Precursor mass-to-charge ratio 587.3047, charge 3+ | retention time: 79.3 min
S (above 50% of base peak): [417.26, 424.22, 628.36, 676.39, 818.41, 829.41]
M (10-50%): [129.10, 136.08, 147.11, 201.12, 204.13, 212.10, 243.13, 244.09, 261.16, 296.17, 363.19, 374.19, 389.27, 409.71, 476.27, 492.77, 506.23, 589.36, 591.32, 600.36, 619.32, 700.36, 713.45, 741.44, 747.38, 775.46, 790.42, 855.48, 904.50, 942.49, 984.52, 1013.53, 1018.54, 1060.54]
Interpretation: ARDYLQALELYYGGK (prob. 99%)
Modifications: none; Elemental formula: C81H122N20O24; Error: -1.0 ppm; Explained intensity: 48%; Cleavages seen: 10 of 14; Source protein: ParB-like partition protein (Pden_5036, A1BC52); Residues: 160-174; Protein's organism: Paracoccus denitrificans; Precursor neutral mass: 1758.892 Da; Order not fixed by the main ion series: A1-Y4, L10-Y11
Ion assignments:
y1	147.11
y2	204.13
y3	261.16
y4	424.22
y6	700.36
y7	829.41
y8	942.49
y9	1013.53
b4	506.23
b5	619.32
b6	747.38
b6++	374.19
b7	818.41
b7++	409.71
b9	1060.54
y1-H2O	129.10
a5	591.32
a7	790.42
int(LE)	243.13
immonium Y	136.08
Likely co-fragmented peptide: RFLPNLNEVSLLSEK (3+), giving y3 363.19, b3 417.26, y4 476.27, y5 589.36, b5 628.36, y6 676.39, b6 741.44, y7 775.46, b7 855.48, y8 904.50, b8 984.52, y9 1018.54

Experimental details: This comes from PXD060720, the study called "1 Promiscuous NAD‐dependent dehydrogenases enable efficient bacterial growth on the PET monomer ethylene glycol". Sample species: Paracoccus denitrificans SD1. The sample: material: cells. Peptides were produced with trypsin as the protease. The instrument in this experiment was Orbitrap Exploris 480; ions were fragmented by HCD.